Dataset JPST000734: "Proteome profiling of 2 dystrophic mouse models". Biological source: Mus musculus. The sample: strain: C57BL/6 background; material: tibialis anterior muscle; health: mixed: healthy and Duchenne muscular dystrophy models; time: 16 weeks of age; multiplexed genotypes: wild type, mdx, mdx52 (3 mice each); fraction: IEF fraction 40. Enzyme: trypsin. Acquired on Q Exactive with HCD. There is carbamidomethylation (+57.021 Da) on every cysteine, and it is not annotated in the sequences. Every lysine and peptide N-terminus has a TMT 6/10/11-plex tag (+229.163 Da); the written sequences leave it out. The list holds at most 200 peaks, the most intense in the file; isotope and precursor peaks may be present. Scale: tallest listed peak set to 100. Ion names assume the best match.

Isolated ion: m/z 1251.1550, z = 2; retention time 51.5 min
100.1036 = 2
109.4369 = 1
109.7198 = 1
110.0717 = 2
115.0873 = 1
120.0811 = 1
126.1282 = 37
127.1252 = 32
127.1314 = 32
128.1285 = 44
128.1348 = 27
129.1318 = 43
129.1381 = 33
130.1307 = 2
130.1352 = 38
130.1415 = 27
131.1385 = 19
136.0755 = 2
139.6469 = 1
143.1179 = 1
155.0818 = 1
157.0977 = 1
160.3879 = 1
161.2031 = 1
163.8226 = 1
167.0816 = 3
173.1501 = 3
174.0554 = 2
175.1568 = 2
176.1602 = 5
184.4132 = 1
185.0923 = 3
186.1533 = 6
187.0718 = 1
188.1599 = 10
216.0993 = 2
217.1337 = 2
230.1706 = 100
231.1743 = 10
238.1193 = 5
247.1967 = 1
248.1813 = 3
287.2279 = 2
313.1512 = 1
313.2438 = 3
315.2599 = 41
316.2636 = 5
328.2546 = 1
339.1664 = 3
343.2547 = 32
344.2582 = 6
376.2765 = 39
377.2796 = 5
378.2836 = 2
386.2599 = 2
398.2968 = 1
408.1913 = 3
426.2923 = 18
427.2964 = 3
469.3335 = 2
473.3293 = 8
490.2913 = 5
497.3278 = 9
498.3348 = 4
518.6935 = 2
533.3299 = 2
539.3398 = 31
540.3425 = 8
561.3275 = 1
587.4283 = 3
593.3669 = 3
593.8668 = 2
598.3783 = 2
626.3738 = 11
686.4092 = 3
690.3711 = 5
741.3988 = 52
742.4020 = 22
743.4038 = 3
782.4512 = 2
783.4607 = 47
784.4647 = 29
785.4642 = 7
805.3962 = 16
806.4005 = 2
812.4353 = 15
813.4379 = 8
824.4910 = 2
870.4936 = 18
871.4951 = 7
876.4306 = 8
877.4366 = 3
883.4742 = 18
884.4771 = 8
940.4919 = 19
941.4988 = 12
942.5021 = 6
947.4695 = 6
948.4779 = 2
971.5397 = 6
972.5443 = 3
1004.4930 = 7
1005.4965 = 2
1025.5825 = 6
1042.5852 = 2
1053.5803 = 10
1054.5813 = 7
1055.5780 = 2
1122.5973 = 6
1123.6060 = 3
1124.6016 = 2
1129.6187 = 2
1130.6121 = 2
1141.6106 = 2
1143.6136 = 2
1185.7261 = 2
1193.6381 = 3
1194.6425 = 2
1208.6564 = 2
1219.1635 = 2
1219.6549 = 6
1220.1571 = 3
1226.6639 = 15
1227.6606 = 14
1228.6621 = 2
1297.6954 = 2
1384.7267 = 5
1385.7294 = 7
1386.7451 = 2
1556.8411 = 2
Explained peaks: 120.0811 (immonium F); 126.1282 (tag reporter); 127.1252 (tag reporter); 127.1314 (tag reporter); 128.1285 (tag reporter); 128.1348 (tag reporter); 129.1318 (tag reporter); 129.1381 (tag reporter); 130.1307 (tag reporter); 130.1352 (tag reporter); 130.1415 (tag reporter); 131.1385 (tag reporter); 136.0755 (immonium Y); 157.0977 (int PS-CO); 167.0816 (int PS-H2O); 185.0923 (int PS); 187.0718 (int N(+0.98)A); 230.1706 (whole tag); 231.1743 (whole tag iso1); 315.2599 (a(1)+); 316.2636 (a(1)+ iso1); 343.2547 (b(1)+); 344.2582 (b(1)+ iso1); 376.2765 (y(1)+); 377.2796 (y(1)+ iso1); 378.2836 (y(1)+ iso2); 408.1913 (int PFY); 426.2923 (b(2)-CH4SO+); 427.2964 (b(2)-CH4SO+ iso1); 490.2913 (b(2)+); 497.3278 (b(3)-CH4SO+); 498.3348 (b(3)-CH4SO+ iso1); 533.3299 (a(3)+); 539.3398 (y(2)+); 540.3425 (y(2)+ iso1); 561.3275 (b(3)+); 626.3738 (b(4)-CH4SO+); 686.4092 (y(3)+); 690.3711 (b(4)+); 741.3988 (b(5)-CH4SO+); 742.4020 (b(5)-CH4SO+ iso1); 743.4038 (b(5)-CH4SO+ iso2); 783.4607 (y(4)+); 784.4647 (y(4)+ iso1); 785.4642 (y(4)+ iso2); 805.3962 (b(5)+); 806.4005 (b(5)+ iso1); 812.4353 (b(6)-CH4SO+); 813.4379 (b(6)-CH4SO+ iso1); 870.4936 (y(5)+); 871.4951 (y(5)+ iso1); 876.4306 (b(6)+); 877.4366 (b(6)+ iso1); 883.4742 (b(7)-CH4SO+); 884.4771 (b(7)-CH4SO+ iso1); 940.4919 (b(8)-CH4SO+); 941.4988 (b(8)-CH4SO+ iso1); 942.5021 (b(8)-CH4SO+ iso2); 947.4695 (b(7)+); 948.4779 (b(7)+ iso1); 971.5397 (y(6)+); 972.5443 (y(6)+ iso1); 1004.4930 (b(8)+); 1005.4965 (b(8)+ iso1); 1042.5852 (y(7)+); 1053.5803 (b(9)-CH4SO+); 1054.5813 (b(9)-CH4SO+ iso1); 1055.5780 (b(9)-CH4SO+ iso2); 1129.6187 (y(8)+); 1130.6121 (y(8)+ iso1); 1208.6564 (y(9)-H2O+); 1219.1635 (precursor-CH4SO++); 1226.6639 (y(9)+); 1227.6606 (y(9)+ iso1); 1228.6621 (y(9)+ iso2); 1297.6954 (y(10)+); 1384.7267 (y(11)+); 1385.7294 (y(11)+ iso1)
Best match: IM(+15.99)AEN(+0.98)AAGISAPSATSPFYK (high)
Modified residues: oxidation on M2 and deamidation on N5 | Intensity explained: 89% | Bond coverage: 19 of 19 | Protein: Titin (Ttn, A2ASS6)